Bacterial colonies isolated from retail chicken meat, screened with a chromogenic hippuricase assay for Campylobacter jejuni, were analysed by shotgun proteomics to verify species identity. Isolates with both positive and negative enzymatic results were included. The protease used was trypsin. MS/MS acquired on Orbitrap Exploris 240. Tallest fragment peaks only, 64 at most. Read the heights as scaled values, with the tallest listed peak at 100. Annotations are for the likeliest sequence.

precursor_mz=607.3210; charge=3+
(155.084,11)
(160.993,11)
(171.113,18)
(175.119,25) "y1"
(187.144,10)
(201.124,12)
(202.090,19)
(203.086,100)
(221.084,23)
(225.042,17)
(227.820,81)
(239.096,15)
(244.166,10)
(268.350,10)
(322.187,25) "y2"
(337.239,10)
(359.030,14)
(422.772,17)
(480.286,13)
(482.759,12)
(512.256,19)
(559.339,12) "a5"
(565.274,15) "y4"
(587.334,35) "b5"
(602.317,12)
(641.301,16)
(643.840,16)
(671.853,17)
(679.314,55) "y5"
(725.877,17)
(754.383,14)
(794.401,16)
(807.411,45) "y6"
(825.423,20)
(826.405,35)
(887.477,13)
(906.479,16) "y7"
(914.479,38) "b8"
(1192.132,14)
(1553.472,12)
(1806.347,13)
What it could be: {"MRISVPTEVKNNEFR": "99%"}
Formula: C78H130N24O24S | Monoisotopic mass: 1818.9411 Da | Precursor mass error: +0.1 ppm | Explained intensity: 30% | Stretches of unproven order: M1-V5, P6-E8, N12-E13